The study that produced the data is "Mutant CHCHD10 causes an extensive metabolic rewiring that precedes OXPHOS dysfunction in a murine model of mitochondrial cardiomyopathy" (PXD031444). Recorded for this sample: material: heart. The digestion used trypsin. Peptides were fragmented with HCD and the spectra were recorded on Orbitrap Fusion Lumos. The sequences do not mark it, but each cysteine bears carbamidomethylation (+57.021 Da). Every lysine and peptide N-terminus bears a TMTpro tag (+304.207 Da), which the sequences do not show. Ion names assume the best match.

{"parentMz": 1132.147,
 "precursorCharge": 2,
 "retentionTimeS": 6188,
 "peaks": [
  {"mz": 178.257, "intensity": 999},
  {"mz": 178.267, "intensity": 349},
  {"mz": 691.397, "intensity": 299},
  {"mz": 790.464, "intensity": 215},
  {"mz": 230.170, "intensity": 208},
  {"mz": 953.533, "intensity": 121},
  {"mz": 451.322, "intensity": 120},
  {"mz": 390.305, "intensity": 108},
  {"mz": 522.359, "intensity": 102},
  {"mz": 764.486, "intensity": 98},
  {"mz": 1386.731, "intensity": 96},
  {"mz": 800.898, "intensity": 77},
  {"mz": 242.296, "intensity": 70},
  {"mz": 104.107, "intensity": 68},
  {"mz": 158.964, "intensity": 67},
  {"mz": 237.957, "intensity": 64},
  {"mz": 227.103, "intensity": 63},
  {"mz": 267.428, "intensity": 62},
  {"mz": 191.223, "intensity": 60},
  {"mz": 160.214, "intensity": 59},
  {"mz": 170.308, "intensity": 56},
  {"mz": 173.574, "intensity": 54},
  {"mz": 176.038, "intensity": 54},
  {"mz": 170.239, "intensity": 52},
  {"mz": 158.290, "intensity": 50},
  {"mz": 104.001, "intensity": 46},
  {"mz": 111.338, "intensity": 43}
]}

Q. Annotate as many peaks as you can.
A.
b4: 691.397
b5: 790.464
b6: 953.533
y1: 451.322
a1: 390.305
y2: 522.359
y4: 764.486
b10: 1386.731

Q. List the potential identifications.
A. LSADVYTFNALIEAK
Confidence in the match: 99%

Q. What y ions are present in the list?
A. y1, y2 and y4.

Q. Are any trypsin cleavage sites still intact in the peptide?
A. Missed cleavages: none.

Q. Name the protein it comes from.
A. Small ribosomal subunit protein mS39 (Ptcd3, Q14C51), residues 286 to 300.